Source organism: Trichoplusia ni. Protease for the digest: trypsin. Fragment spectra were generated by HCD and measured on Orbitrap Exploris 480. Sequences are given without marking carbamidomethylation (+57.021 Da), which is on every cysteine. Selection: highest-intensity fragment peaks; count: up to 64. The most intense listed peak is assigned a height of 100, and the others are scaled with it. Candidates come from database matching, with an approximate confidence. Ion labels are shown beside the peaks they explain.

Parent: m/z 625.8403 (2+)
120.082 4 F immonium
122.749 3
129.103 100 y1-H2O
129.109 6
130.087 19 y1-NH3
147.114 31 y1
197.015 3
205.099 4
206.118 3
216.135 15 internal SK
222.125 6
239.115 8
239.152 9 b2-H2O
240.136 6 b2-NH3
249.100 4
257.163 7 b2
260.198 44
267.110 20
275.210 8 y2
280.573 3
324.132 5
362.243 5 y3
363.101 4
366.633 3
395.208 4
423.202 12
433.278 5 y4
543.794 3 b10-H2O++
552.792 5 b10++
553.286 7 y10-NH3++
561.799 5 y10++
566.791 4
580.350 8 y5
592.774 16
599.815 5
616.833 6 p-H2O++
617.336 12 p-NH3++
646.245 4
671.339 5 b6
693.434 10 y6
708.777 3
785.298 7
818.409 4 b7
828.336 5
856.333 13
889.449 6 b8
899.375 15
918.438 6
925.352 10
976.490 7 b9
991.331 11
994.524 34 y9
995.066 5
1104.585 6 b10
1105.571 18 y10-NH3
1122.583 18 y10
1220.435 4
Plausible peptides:
1. KQGEDIFASKK	near certain
Mods: none; Elemental formula: C55H91N15O18; Precursor error: -0.5 ppm; Explained intensity: 60%; Bond coverage: 8 of 10; Source protein: Large ribosomal subunit protein eL6 (LOC113503104, A0A7E5WJ27); Precursor neutral mass: 1249.666 Da